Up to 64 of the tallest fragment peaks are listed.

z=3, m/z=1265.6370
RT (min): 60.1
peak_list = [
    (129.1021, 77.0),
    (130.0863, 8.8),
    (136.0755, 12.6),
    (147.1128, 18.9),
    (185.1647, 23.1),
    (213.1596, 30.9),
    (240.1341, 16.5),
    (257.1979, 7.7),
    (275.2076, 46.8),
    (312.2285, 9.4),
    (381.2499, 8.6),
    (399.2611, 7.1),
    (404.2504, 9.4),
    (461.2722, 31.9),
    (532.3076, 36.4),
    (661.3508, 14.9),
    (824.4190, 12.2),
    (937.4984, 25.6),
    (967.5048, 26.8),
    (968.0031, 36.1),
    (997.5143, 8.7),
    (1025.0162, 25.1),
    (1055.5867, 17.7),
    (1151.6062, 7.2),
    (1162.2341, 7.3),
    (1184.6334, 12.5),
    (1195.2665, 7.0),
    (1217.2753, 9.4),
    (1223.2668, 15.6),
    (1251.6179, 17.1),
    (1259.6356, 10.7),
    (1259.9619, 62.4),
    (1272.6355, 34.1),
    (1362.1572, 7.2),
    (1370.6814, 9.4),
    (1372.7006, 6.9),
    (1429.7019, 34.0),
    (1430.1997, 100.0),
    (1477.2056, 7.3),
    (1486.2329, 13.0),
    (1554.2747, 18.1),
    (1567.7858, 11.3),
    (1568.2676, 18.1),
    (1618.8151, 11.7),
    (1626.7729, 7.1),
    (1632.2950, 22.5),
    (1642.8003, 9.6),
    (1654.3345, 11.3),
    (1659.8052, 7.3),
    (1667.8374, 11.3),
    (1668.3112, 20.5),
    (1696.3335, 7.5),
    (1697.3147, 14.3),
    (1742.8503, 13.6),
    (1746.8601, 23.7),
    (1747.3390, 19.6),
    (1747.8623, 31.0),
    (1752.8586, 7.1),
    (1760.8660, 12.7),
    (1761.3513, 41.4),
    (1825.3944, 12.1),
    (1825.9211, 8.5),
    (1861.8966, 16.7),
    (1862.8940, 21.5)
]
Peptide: VLVSLSAGGRDEGNYLDDALVRQDAQDLYEAGEKK - 90%
Calculated monoisotopic mass: 3793.8759 Da; Bonds covered: 16 of 34; Neutral mass: 3793.889 Da
Peak assignments: y1-H2O+ = 129.1021 | y1-NH3+ = 130.0863 | Imm-Y = 136.0755 | y1+ = 147.1128 | a2+ = 185.1647 | b2+ = 213.1596 | y2-H2O+ = 257.1979 | y2+ = 275.2076 | b3+ = 312.2285 | b4-H2O+ = 381.2499 | b4+ = 399.2611 | y3+ = 404.2504 | y4+ = 461.2722 | y5+ = 532.3076 | y6+ = 661.3508 | y7+ = 824.4190 | y8+ = 937.4984 | y17++ = 967.5048 | y17++ isotope = 968.0031 | y18++ = 1025.0162 | b11+ = 1055.5867 | b12+ = 1184.6334 | y11+ = 1251.6179 | prec-H2O+++ = 1259.6356 | prec-NH3+++ = 1259.9619 | b24++ = 1272.6355 | y24-NH3++ = 1362.1572 | b27++ = 1429.7019 | b27++ isotope = 1430.1997 | b28++ = 1486.2329 | b29++ = 1567.7858 | b30++ = 1632.2950 | b32++ = 1696.3335 | b17+ = 1746.8601 | b17+ isotope = 1747.8623 | b18+ = 1861.8966 | b18+ isotope = 1862.8940

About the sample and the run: The sample was taken from Homo sapiens. Conditions of this sample: clinical group: histologically normal; time: fetal; material: ovary; extract: basic reversed-phase peptide fractionation; method: basic reversed-phase fractionation, LTQ Orbitrap Elite; fraction: 22. The proteins had been digested by trypsin. Note that fragmentation was by HCD.